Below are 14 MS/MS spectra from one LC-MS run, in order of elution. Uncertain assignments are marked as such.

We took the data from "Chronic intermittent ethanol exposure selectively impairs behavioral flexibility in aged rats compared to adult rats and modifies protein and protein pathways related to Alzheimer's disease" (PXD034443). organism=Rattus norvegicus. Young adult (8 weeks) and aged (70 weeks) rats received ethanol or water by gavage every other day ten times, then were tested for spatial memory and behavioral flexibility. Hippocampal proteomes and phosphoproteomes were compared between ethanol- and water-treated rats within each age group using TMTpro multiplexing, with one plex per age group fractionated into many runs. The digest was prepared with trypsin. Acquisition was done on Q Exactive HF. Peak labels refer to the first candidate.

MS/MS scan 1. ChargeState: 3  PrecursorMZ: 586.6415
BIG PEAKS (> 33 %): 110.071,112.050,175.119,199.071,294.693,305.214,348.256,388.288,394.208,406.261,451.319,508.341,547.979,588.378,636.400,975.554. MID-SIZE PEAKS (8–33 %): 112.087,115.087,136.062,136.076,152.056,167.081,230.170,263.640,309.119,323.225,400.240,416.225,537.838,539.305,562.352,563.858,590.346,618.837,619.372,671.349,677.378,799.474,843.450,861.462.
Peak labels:
  451.319 y1 +K[+304.2071]
  588.378 y2 +H
  294.693 y2^2+
  799.474 y4 +PN
  400.240 y4^2+
  406.261 b1 +[+304.2071]-T
  590.346 b3 +PS
  677.378 b4 +S
  861.462 b6-H3PO4
  562.352 a3
  110.071 H immonium
  305.214 whole tag
Assignment: [+304.2071]-TPSSTT[+79.9663]PNHK[+304.2071]
Match confidence: 75%
Next best: [+304.2071]-TPSST[+79.9663]TPNHK[+304.2071] (confidence 20%)
The peaks do not settle the modification site.

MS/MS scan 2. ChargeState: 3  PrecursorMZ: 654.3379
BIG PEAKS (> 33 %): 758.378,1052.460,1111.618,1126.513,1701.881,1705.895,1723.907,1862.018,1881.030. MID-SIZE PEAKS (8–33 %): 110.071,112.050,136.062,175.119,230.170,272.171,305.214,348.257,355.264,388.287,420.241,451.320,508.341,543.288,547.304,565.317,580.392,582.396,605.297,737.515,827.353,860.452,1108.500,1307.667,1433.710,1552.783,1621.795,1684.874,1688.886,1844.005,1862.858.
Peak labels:
  175.119 y1 +R
  272.171 y2 +P
  543.288 y5 +PSS
  758.378 y7 +SQ
  737.515 b1 +[+304.2071]-K[+304.2071]
  1126.513 y11-H3PO4
  305.214 whole tag
Assignment: [+304.2071]-K[+304.2071]PSS[+79.9663]DSQPSSPR
Match confidence: 45%
Next best: [+304.2071]-K[+304.2071]PS[+79.9663]SDSQPSSPR (confidence 45%)
The peaks do not settle the modification site.

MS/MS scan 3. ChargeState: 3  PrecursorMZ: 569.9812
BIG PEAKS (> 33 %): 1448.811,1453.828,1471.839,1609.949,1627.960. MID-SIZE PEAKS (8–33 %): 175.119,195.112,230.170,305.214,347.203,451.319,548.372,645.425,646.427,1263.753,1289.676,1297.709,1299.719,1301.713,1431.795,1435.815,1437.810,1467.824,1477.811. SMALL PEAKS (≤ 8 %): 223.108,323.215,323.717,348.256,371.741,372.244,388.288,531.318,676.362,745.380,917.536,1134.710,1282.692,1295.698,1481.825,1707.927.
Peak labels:
  175.119 y1 +R
  347.203 y3 +AT
  676.362 y6 +SLE
  745.380 y7-H3PO4
  1134.710 b5-H3PO4
  1263.753 b6-H3PO4
  1435.815 b8-H3PO4
  1707.927 precursor
  305.214 whole tag
Assignment: [+304.2071]-QK[+304.2071]S[+79.9663]SLEATR
Match confidence: 85%
Next best: none in contention

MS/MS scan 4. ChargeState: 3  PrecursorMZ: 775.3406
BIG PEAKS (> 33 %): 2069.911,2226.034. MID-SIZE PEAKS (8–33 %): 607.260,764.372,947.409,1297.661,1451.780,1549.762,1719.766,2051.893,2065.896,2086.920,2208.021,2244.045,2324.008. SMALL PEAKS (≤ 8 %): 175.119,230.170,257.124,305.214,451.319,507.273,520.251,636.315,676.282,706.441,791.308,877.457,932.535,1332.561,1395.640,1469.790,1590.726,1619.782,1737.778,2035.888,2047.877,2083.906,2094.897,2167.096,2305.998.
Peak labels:
  175.119 y1 +R
  607.260 y5
  507.273 b2 +[+304.2071]-SD
  636.315 b3 +E
  764.372 b4 +Q
  877.457 b5 +L
  676.282 y6-H3PO4
  791.308 y7-H3PO4
  947.409 y8-H3PO4
  1590.726 y14-H3PO4
  1719.766 y15-H3PO4
  1619.782 b12-H3PO4
  2324.008 precursor
  305.214 whole tag
Assignment: [+304.2071]-SDEQLSSLDRDS[+79.9663]GQC[+57.0215]SR
Match confidence: 95%
Next best: none in contention

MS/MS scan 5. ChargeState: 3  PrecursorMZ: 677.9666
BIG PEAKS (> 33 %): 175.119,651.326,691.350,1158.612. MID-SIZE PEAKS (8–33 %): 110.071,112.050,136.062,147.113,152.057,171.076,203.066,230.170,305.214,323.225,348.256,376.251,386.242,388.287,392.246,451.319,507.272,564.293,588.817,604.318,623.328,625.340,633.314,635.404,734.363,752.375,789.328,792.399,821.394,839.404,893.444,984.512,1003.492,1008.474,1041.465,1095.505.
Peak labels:
  175.119 y1 +R
  789.328 y6
  392.246 b1 +[+304.2071]-S
  507.272 b2 +D
  564.293 b3 +G
  651.326 b4 +S
  752.375 b5 +T
  839.404 b6 +S
  1041.465 b8 +SD
  604.318 y5-H3PO4
  691.350 y6-H3PO4
  792.399 y7-H3PO4
  893.444 y8-H3PO4
  1008.474 y9-H3PO4
  1095.505 y10-H3PO4
  633.314 b4-H2O
  734.363 b5-H2O
  821.394 b6-H2O
  623.328 a4
  203.066 internal SD
  305.214 whole tag
Assignment: [+304.2071]-SDGSTSSDTTSNS[+79.9663]FVR
Match confidence: 98%
Next best: none in contention

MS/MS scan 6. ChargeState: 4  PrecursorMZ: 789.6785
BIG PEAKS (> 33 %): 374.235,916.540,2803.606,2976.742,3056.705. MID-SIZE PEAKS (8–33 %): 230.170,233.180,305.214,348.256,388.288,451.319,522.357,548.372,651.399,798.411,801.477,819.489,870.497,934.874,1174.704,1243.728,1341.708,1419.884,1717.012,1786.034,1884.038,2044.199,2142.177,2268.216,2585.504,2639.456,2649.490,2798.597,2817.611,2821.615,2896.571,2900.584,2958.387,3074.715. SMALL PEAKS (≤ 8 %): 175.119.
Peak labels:
  451.319 y1 +K[+304.2071]
  522.357 y2 +A
  651.399 y3 +E
  819.489 y5 +PA
  916.540 y6 +P
  1419.884 y8 +AK[+304.2071]
  1717.012 y11 +PAE
  801.477 y5-H2O
  1786.034 y12-H3PO4
  1174.704 b6-H3PO4
  1341.708 b7-H3PO4
  2142.177 b12-H3PO4
  305.214 whole tag
Assignment: [+304.2071]-S[+79.9663]PAEAK[+304.2071]S[+79.9663]PAEAK[+304.2071]PPAEAK[+304.2071]
Match confidence: 90%
Next best: none in contention

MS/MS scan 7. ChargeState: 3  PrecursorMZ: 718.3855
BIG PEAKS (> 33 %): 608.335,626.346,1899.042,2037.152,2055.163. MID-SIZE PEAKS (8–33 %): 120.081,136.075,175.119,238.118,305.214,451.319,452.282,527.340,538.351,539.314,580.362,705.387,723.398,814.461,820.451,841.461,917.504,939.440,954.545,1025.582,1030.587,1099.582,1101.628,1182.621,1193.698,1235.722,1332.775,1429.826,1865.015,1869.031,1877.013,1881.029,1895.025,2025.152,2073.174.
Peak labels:
  175.119 y1 +R
  527.340 y4 +PVR
  939.440 y8
  452.282 b1 +[+304.2071]-F
  539.314 b2 +S
  626.346 b3 +S
  723.398 b4 +P
  820.451 b5 +P
  917.504 b6 +P
  1030.587 b7 +L
  1101.628 b8 +A
  841.461 y8-H3PO4
  954.545 y9-H3PO4
  1025.582 y10-H3PO4
  1235.722 y12-H3PO4
  1332.775 y13-H3PO4
  1429.826 y14-H3PO4
  608.335 b3-H2O
  705.387 b4-H2O
  120.081 F immonium
  305.214 whole tag
Assignment: [+304.2071]-FSSPPPLAIGTSS[+79.9663]PVRR
Match confidence: 80%
Next best: [+304.2071]-FSSPPPLAIGTS[+79.9663]SPVRR (confidence 15%)
The peaks do not settle the modification site.

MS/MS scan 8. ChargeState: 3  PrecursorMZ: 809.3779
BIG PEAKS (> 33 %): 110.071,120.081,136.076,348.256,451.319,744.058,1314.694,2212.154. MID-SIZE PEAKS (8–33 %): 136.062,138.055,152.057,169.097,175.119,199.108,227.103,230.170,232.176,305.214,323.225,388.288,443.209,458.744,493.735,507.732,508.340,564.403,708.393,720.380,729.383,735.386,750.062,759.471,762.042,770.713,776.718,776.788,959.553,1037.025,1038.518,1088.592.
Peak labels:
  175.119 y1 +R
  759.471 y7
  959.553 y9 +AE
  1088.592 y10 +E
  1314.694 y12 +PE
  443.209 b5-H3PO4^2+
  507.732 b6-H3PO4^2+
  776.718 precursor-H3PO4^3+
  305.214 whole tag
Assignment: [+304.2071]-SRS[+79.9663]TS[+79.9663]EPEEAELSLSLAR
Match confidence: 30%
Next best: [+304.2071]-S[+79.9663]RSTS[+79.9663]EPEEAELSLSLAR (confidence 25%); [+304.2071]-SRST[+79.9663]S[+79.9663]EPEEAELSLSLAR (confidence 10%); [+304.2071]-S[+79.9663]RS[+79.9663]TSEPEEAELSLSLAR (confidence 10%)
The peaks do not settle the modification site.

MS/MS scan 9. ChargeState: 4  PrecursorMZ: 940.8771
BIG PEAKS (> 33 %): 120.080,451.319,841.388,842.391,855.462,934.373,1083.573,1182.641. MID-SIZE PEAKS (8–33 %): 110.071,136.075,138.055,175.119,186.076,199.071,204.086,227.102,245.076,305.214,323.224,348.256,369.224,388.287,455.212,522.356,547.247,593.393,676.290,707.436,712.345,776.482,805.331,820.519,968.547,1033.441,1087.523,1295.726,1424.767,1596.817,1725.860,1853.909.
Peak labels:
  175.119 y1 +R
  547.247 y4 +QED
  676.290 y5 +E
  805.331 y6 +E
  934.373 y7 +E
  1033.441 y8 +V
  712.345 b3 +[+304.2071]-YED
  841.388 b4 +E
  1087.523 b6 +VF
  455.212 internal PELD
  120.080 F immonium
  136.075 Y immonium
  305.214 whole tag
Assignment: [+304.2071]-YEDEVFGDS[+79.9663]EPELDEESEDEVEEEQEDR
Match confidence: 55%
Next best: [+304.2071]-YEDEVFGDSEPELDEES[+79.9663]EDEVEEEQEDR (confidence 35%)
The peaks do not settle the modification site.

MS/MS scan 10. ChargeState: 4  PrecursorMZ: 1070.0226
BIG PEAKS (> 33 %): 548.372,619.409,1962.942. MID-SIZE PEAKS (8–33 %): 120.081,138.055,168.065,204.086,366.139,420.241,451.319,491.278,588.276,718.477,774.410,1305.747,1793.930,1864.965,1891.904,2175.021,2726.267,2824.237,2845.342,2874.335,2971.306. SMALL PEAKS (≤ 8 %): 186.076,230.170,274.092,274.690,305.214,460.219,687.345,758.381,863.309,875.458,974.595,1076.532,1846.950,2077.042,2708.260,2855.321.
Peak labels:
  451.319 y1 +K[+304.2071]
  548.372 y2 +P
  274.690 y2^2+
  619.409 y3 +A
  718.477 y4 +V
  974.595 y7 +GAQ
  1305.747 y10 +PSF
  420.241 b1 +[+304.2071]-D
  491.278 b2 +A
  774.410 b4 +PW
  875.458 b5 +T
  1076.532 b7 +SN
  1891.904 b11
  1962.942 b12 +A
  2175.021 b14 +PD
  1793.930 b11-H3PO4
  1864.965 b12-H3PO4
  2077.042 b14-H3PO4
  2874.335 b21-H3PO4
  460.219 internal PSFGA
  588.276 internal PSFGAQ
  120.081 F immonium
  305.214 whole tag
Assignment: [+304.2071]-DAPWTSNSS[+79.9663]EK[+304.2071]APDMSSSEEFPSFGAQVAPK[+304.2071]
Match confidence: 50%
Next best: [+304.2071]-DAPWTSNS[+79.9663]SEK[+304.2071]APDMSSSEEFPSFGAQVAPK[+304.2071] (confidence 35%)
The peaks do not settle the modification site.

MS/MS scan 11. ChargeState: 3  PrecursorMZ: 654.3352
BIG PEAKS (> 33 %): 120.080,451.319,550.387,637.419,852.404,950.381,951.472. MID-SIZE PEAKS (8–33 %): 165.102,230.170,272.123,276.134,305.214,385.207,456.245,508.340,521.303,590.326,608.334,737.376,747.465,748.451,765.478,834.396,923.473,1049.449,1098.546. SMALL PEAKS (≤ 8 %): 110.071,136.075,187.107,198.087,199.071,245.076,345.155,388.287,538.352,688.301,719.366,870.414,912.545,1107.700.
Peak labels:
  451.319 y1 +K[+304.2071]
  550.387 y2 +V
  637.419 y3 +S
  765.478 y4 +Q
  912.545 y5 +F
  950.381 b5
  1049.449 b6 +V
  747.465 y4-H2O
  748.451 y4-NH3
  521.303 b2-H3PO4
  608.334 b3-H3PO4
  688.301 b3-H2O
  737.376 b4-H3PO4
  852.404 b5-H3PO4
  951.472 b6-H3PO4
  1098.546 b7-H3PO4
  187.107 internal SV
  245.076 internal ED
  276.134 internal FQ
  120.080 F immonium
  305.214 whole tag
Assignment: [+304.2071]-S[+79.9663]FSEDVFQSVK[+304.2071]
Match confidence: 90%
Next best: [+304.2071]-SFS[+79.9663]EDVFQSVK[+304.2071] (confidence 5%)
The peaks do not settle the modification site.

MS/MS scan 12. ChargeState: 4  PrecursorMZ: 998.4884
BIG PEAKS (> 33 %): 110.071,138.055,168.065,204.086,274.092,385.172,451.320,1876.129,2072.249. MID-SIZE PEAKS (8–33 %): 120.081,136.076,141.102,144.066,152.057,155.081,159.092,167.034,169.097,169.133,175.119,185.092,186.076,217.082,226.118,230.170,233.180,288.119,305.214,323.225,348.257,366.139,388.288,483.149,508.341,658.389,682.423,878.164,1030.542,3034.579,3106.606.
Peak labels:
  483.149 y4
  658.389 b9^2+
  1876.129 b11 +QK[+304.2071]
  2072.249 b13 +PV
  3106.606 b22
  217.082 y2-H3PO4
  288.119 y3-H3PO4
  385.172 y4-H3PO4
  110.071 H immonium
  120.081 F immonium
  305.214 whole tag
Assignment: [+304.2071]-VIQATTHFLQK[+304.2071]PVPGFEEC[+57.0215]EDAVTSDPAT[+79.9663]D
Match confidence: 60%
Next best: none in contention

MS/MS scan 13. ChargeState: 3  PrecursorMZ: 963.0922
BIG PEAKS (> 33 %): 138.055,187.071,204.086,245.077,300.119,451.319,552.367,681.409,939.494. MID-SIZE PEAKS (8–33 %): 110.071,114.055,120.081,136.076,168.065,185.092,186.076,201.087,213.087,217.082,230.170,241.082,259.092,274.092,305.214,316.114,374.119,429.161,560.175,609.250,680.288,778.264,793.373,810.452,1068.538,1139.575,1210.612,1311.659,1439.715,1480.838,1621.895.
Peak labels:
  451.319 y1 +K[+304.2071]
  552.367 y2 +T
  681.409 y3 +E
  810.452 y4 +E
  939.494 y5 +E
  1068.538 y6 +E
  1139.575 y7 +A
  1210.612 y8 +A
  1311.659 y9 +T
  1439.715 y10 +Q
  114.055 b1 +[+42.0106]-A
  185.092 b2 +A
  300.119 b3 +D
  429.161 b4 +E
  187.071 internal AD
  201.087 internal EA
  213.087 internal PD
  217.082 internal DE-CO
  241.082 internal EE-H2O
  245.077 internal DE
  259.092 internal EE
  316.114 internal ADE
  374.119 internal DEE
  305.214 whole tag
Assignment: [+42.0106]-AADEEPDS[+79.9663]PTEALQTAAEEEETK[+304.2071]
Match confidence: 90%
Next best: [+42.0106]-AADEEPDSPT[+79.9663]EALQTAAEEEETK[+304.2071] (confidence 5%)
The peaks do not settle the modification site.

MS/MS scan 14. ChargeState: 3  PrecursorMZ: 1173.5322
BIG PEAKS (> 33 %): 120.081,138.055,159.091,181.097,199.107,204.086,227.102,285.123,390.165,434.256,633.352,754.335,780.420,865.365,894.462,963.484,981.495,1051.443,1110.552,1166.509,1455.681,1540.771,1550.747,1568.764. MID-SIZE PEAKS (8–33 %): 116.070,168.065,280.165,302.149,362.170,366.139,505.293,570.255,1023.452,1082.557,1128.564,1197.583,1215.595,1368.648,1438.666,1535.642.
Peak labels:
  116.070 y1 +P
  302.149 y2 +W
  1166.509 y11
  434.256 b1 +[+304.2071]-E
  505.293 b2 +A
  633.352 b3 +Q
  780.420 b4 +F
  894.462 b5 +N
  981.495 b6 +S
  1128.564 b7 +F
  1215.595 b8 +S
  1051.443 y10-H2O
  963.484 b6-H2O
  1110.552 b7-H2O
  1197.583 b8-H2O
  1368.648 b10-H2O
  1455.681 b11-H3PO4
  1535.642 b11-H2O
  1568.764 b12-H3PO4
  181.097 internal PT-H2O
  199.107 internal PT
  227.102 internal PE
  362.170 internal YPT
  390.165 internal PEY
  120.081 F immonium
  159.091 W immonium
Assignment: [+304.2071]-EAQFNSFSGNS[+79.9663]LPEYPTVPSYSTSGGQWP
Match confidence: 70%
Next best: [+304.2071]-EAQFNSFS[+79.9663]GNSLPEYPTVPSYSTSGGQWP (confidence 15%)
The peaks do not settle the modification site.